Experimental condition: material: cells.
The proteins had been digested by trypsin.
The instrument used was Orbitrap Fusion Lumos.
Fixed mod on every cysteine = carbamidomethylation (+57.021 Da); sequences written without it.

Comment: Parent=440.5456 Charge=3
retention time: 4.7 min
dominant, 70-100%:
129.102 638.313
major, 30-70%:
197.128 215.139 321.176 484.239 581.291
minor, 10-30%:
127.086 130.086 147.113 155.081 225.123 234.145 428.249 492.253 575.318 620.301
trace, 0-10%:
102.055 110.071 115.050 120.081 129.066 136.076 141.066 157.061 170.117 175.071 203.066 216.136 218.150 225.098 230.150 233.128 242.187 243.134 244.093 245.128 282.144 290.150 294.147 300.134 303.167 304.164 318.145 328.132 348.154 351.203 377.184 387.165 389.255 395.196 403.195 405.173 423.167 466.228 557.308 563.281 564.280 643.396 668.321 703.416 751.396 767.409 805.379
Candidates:
1. SDQALHSFSEAK	secure, 98%
Modifications: none
Error: -0.3 ppm
Explained intensity: 27%
Cleavages seen: 6 of 11
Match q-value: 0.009
Observed mass: 1318.615 Da
Order not fixed by the main ion series: S1-D2, Q3-L5, F8-E10
Interpreted peaks: 129.102 -> y1-H2O, 581.291 -> y5, 147.113 -> y1, 130.086 -> y1-NH3, 110.071 -> H immonium, 102.055 -> E immonium, 318.145 -> b6-NH3^2, 218.150 -> y2, 175.071 -> a2, 668.321 -> y6, 282.144 -> y5-H2O^2, 120.081 -> F immonium, 203.066 -> b2, 805.379 -> y7, 403.195 -> y7^2, 563.281 -> y5-H2O